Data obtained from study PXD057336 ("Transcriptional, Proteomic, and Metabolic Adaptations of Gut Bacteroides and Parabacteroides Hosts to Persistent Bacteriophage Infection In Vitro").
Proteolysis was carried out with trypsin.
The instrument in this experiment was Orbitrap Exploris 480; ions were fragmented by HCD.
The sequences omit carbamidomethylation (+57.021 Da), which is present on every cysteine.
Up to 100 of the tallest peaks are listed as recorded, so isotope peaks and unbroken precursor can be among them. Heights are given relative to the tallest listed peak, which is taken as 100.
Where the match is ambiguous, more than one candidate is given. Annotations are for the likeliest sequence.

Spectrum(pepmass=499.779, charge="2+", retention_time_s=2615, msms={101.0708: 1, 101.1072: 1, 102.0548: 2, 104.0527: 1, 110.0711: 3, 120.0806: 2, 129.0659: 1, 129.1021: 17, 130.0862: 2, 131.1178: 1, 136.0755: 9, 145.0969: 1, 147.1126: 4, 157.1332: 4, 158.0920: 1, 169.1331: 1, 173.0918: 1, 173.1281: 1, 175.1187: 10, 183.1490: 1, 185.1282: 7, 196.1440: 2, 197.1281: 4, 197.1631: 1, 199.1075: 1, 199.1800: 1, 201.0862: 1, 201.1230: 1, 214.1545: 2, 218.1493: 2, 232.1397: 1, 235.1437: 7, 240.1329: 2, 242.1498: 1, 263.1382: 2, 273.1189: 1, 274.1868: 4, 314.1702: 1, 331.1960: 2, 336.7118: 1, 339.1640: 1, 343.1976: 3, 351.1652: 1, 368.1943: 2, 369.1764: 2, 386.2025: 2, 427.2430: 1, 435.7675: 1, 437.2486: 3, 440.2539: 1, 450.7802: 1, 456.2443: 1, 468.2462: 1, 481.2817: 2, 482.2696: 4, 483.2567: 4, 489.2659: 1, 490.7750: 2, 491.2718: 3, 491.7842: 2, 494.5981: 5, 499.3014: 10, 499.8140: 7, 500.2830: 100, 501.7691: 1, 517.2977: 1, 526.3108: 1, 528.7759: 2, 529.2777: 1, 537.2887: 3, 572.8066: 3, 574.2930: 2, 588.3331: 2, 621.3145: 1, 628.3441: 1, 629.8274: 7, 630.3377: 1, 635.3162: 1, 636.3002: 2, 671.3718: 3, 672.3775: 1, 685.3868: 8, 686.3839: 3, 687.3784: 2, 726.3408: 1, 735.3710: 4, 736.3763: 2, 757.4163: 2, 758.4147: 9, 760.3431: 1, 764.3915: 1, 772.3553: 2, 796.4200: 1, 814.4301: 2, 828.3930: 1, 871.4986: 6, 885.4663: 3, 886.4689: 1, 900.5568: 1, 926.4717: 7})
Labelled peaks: 147.1126 y_1 +K; 218.1493 y_2 +A; 517.2977 y_5 +AEV; 588.3331 y_6 +A; 685.3868 y_7 +P; 343.1976 y_7++; 814.4301 y_8 +E; 885.4663 y_9 +A; 185.1282 b_2 +IA; 314.1702 b_3 +E; 129.1021 y_1-H2O; 130.0862 y_1-NH3; 201.1230 y_2-NH3; 796.4200 y_8-H2O; 157.1332 a_2; 490.7750 prec-H2O++; 240.1329 int. PAA; 369.1764 int. AEPA; 468.2462 int. PAAEV; 101.1072 K immonium; 102.0548 E immonium; 686.3839 y_7 iso1; 886.4689 y_9 iso1
Assignment: IAEPAAEVAK (prob. 0.99)
Modified residues: none; Calculated mass: 997.5444 Da; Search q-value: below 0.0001; Observed mass: 997.543 Da; Order not fixed by the main ion series: A6-V8